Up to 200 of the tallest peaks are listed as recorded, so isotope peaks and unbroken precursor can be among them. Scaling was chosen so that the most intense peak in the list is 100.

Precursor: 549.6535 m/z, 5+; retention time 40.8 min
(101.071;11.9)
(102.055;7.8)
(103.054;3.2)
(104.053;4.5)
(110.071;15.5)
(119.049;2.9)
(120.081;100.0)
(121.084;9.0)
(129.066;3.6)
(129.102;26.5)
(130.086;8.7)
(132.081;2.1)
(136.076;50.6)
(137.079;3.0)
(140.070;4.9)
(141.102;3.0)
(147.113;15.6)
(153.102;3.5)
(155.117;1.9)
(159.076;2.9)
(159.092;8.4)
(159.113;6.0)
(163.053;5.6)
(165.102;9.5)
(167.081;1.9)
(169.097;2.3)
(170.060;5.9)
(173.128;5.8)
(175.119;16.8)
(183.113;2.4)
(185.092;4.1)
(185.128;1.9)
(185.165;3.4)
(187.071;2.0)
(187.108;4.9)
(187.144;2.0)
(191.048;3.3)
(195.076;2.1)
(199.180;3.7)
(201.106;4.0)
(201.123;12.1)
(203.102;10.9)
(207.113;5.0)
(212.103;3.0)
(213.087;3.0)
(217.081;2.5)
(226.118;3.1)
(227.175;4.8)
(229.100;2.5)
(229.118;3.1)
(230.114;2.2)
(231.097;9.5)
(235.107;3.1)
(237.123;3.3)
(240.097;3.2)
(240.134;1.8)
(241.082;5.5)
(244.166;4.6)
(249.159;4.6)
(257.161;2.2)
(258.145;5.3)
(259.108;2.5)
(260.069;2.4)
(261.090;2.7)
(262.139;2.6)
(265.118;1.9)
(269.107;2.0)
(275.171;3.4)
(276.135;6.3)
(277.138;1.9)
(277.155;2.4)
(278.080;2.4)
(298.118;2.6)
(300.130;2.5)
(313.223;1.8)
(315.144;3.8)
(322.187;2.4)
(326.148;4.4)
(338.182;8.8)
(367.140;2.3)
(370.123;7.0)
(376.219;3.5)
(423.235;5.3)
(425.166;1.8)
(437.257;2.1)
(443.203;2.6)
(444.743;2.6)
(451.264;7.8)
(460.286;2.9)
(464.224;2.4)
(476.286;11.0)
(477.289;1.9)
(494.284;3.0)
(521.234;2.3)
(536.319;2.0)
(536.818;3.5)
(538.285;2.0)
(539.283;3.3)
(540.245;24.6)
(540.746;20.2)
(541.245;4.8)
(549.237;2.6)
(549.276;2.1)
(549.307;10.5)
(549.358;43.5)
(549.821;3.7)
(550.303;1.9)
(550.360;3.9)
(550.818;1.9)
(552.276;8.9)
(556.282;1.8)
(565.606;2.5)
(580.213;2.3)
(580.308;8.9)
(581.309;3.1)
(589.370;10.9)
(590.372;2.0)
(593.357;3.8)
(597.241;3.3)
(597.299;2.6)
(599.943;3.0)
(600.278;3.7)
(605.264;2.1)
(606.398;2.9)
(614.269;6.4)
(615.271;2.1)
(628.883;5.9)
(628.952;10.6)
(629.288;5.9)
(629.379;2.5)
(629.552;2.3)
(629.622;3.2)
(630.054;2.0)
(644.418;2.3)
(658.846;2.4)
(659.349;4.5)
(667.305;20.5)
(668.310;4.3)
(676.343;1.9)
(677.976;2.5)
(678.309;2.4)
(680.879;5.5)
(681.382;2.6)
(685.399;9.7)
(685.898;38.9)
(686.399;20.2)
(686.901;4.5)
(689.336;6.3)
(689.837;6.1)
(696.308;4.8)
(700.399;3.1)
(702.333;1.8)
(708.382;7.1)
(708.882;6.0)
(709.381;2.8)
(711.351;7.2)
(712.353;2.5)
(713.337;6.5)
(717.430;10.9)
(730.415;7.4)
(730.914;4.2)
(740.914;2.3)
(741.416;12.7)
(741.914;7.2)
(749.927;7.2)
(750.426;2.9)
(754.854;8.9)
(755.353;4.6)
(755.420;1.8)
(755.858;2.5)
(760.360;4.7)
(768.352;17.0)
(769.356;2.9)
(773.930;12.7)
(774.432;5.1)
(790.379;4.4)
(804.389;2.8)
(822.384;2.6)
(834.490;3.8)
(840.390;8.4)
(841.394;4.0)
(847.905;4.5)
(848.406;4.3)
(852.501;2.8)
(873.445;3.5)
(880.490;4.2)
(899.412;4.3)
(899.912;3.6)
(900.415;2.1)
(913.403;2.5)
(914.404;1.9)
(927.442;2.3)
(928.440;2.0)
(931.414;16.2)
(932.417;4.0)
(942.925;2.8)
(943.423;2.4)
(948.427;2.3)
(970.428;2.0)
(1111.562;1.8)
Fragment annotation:
147.113	y1 +K
275.171	y2 +Q
376.219	y3 +T
539.283	y4 +Y
676.343	y5 +H
226.118	y5+++
790.379	y6 +N
927.442	y7 +H
464.224	y7++
1111.562	y9 +AL
556.282	y9++
689.336	y11++ +HE
754.854	y12++ +M
804.389	y13++ +V
847.905	y14++ +S
565.606	y14+++
899.412	y15++ +C
599.943	y15+++
942.925	y16++ +S
628.952	y16+++
677.976	y17+++ +F
315.144	b2 +WQ
443.203	b3 +Q
614.269	b5 +GN
713.337	b6 +V
129.102	y1-H2O
130.086	y1-NH3
257.161	y2-H2O
258.145	y2-NH3
298.118	b2-NH3
597.241	b5-NH3
696.308	b6-NH3
260.069	SCS-H2O internal
278.080	SCS internal
300.130	QGN internal
322.187	ALH internal
101.071	Imm-Q
102.055	Imm-E
104.053	Imm-M
110.071	Imm-H
120.081	Imm-F
136.076	Imm-Y
159.092	Imm-W
121.084	Imm-F isotope
137.079	Imm-Y isotope
600.278	y15+++ isotope
615.271	b5 isotope
629.288	y16+++ isotope
629.622	y16+++ 2nd isotope
678.309	y17+++ isotope
689.837	y11++ isotope
755.353	y12++ isotope
755.858	y12++ 2nd isotope
848.406	y14++ isotope
899.912	y15++ isotope
900.415	y15++ 2nd isotope
928.440	y7 isotope
943.423	y16++ isotope
Sequence: WQQGNVFSCSVMHEALHNHYTQK (confident)
Modified residues: none | Molecular formula: C120H174N36O35S2 | Precursor mass error: -2.6 ppm | Neutral mass: 2743.231 Da

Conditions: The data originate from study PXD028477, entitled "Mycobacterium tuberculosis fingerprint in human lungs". Species in the dataset: Homo sapiens and Mycobacterium tuberculosis H37Rv. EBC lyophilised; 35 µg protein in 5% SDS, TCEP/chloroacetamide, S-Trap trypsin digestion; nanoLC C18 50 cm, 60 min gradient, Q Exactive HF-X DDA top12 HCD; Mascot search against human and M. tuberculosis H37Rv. Sample conditions: material: exhaled breath condensate; extract: total protein, trypsin digest. The protease used was trypsin. Mass spectrometer: Q Exactive HF-X.